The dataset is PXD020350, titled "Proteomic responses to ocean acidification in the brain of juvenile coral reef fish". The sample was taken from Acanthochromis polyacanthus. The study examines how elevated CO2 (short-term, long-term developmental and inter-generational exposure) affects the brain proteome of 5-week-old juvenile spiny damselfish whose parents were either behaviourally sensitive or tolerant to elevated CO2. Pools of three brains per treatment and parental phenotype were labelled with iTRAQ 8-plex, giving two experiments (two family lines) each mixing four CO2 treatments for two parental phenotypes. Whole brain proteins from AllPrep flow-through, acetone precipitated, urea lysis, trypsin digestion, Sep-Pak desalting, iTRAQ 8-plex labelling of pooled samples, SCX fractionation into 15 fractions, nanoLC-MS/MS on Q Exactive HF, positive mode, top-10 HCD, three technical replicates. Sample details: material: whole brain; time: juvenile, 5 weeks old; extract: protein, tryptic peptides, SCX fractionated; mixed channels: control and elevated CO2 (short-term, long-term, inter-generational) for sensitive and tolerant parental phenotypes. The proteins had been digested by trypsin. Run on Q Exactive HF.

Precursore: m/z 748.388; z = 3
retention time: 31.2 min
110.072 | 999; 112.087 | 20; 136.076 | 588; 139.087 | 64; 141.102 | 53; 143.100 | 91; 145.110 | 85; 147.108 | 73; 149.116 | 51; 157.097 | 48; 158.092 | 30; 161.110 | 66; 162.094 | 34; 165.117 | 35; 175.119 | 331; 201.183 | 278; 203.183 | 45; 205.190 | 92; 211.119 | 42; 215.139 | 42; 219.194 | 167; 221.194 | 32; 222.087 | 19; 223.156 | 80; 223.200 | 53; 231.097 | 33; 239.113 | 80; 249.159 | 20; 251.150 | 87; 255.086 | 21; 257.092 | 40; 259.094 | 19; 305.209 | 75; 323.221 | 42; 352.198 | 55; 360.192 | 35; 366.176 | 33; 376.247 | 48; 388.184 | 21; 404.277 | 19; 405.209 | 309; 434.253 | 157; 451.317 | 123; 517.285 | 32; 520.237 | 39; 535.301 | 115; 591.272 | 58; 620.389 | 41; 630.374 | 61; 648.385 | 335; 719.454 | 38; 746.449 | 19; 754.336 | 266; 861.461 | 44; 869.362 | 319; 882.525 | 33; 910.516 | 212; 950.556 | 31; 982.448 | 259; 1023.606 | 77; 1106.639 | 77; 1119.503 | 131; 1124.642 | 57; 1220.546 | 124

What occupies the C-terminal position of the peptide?
R, that is, arginine.

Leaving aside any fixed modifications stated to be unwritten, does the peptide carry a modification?
Yes. To be listed: an iTRAQ 8-plex tag on the N-terminus.

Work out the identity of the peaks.
110.072 (H immonium) | 136.076 (Y immonium) | 648.385 (b3) | 175.119 (y1) | 869.362 (y7) | 405.209 (y3) | 754.336 (y6) | 982.448 (y8) | 910.516 (b5) | 434.253 (b1) | 1119.503 (y9) | 1220.546 (y10) | 535.301 (b2) | 251.150 (int. HL) | 223.156 (int. HL-CO) | 239.113 (int. TH) | 1106.639 (b7-H2O) | 1023.606 (b6) | 305.209 (tag ion) | 630.374 (b3-H2O) | 591.272 (y5) | 1124.642 (b7) | 352.198 (int. LTH) | 215.139 (int. TL) | 211.119 (int. TH-CO) | 620.389 (a3) | 520.237 (y4) | 366.176 (int. HLD) | 231.097 (int. TE) | 882.525 (a5) | 517.285 (b2-H2O) | 158.092 (y1-NH3) | 388.184 (y3-NH3) | 112.087 (R-NH3 immonium)

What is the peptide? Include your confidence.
{"(itraq8)-ETLVYLTHLDYADTER": "very strong, 99%"}

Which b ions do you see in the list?
b1, b2, b3, b5, b6 and b7.

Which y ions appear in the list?
y1, y3, y4, y5, y6, y7, y8, y9 and y10.

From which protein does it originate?
Exportin-1 (A0A3Q1EGB9), residues 459 to 474 (shared; other genes: 2).

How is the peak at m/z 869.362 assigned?
That peak, m/z 869.362, is y7: the last 7 residues (DYADTER), charge 1+.